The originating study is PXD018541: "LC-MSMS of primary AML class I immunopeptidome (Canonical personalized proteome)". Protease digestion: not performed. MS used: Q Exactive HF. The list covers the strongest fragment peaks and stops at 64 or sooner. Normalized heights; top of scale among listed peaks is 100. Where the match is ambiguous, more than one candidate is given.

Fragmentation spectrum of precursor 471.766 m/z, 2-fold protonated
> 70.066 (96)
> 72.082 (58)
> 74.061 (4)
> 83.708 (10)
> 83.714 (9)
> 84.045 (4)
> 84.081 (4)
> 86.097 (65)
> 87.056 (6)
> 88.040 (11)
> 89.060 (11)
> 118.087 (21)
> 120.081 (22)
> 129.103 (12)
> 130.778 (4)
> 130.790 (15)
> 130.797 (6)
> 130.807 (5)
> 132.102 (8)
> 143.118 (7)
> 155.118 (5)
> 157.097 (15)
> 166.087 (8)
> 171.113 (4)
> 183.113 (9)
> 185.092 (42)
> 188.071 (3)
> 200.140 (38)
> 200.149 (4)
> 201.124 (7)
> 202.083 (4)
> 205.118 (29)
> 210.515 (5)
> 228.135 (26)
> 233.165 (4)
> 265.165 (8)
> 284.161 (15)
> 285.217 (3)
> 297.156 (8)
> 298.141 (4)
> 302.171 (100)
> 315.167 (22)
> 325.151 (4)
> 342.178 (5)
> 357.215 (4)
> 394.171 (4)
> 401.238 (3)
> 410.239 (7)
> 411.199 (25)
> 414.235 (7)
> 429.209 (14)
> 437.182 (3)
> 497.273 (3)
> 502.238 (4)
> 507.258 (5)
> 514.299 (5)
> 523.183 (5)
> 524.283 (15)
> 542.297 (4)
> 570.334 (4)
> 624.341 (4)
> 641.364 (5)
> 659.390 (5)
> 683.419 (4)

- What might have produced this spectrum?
  NLNSIVPSV (prob. 99%)

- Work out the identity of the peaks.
  y1 +V 118.09, y2 +S 205.12, y3 +P 302.17, y4 +V 401.24, b2 +NL 228.14, b3 +N 342.18, b4 +S 429.21, b5 +I 542.30, b6 +V 641.36, y3-18 284.16, b3-17 325.15, b4-18 411.20, b5-18 524.28, b6-17 624.34, a1 87.06, a2 200.14, a5 514.30, internal-PS-28 157.10, internal-SI-18 183.11, internal-PS 185.09, internal-SI 201.12, internal-NS 202.08, internal-LNS-18 297.16, internal-LNS 315.17, internal-NSIV 414.24, immonium P 70.07, immonium V 72.08, immonium L/I 86.10

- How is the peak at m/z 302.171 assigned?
  Peak m/z 302.171 -> y3: the last 3 residues (PSV), charge 1+.

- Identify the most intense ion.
  Ion: y3. m/z: 302.171. Corresponds to the last 3 residues (PSV), charge 1+.